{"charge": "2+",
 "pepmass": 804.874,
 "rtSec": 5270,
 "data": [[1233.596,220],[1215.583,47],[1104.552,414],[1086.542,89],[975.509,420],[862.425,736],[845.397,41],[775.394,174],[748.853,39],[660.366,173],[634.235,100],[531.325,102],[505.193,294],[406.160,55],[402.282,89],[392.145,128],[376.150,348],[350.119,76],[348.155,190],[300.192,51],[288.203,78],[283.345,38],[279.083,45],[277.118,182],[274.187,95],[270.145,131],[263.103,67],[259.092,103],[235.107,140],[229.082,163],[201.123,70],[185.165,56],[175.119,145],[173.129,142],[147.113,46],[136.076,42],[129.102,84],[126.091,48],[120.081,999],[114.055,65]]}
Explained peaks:
120.081: imm(F)
862.425: y7
975.509: y8
1104.552: y9
376.150: b3
505.193: b4
1233.596: y10
348.155: a3
277.118: int(FE)
775.394: y6
660.366: y5
229.082: b2
175.119: y1
173.129: int(LS-CO)
235.107: int(DF-CO)
392.145: int(DFE)
259.092: int(EE)
531.325: y4
634.235: b5
274.187: y2
402.282: y3
1086.542: y9-H2O
201.123: int(LS)
263.103: int(DF)
114.055: b1
406.160: int(FEE)
1215.583: y10-H2O
845.397: y7-NH3
Best hit: [Acetyl]-ADFEELSDEEKVR
Posterior probability: 99%
Runners-up: none
Modifications: acetylation on the N-terminus | Calculated mass: 1607.7315 Da | Cleavages seen: 12 of 12 | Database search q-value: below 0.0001 | Protein match: F-actin-capping protein subunit alpha (CAPZA1, E6ZF12) | Taxon: Dicentrarchus labrax | Neutral mass: 1607.733 Da

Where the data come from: Taxonomy: Dicentrarchus labrax. Sample details: material: liver; time: 85 days of feeding. Digestion enzyme: trypsin. Acquisition instrument: Q Exactive.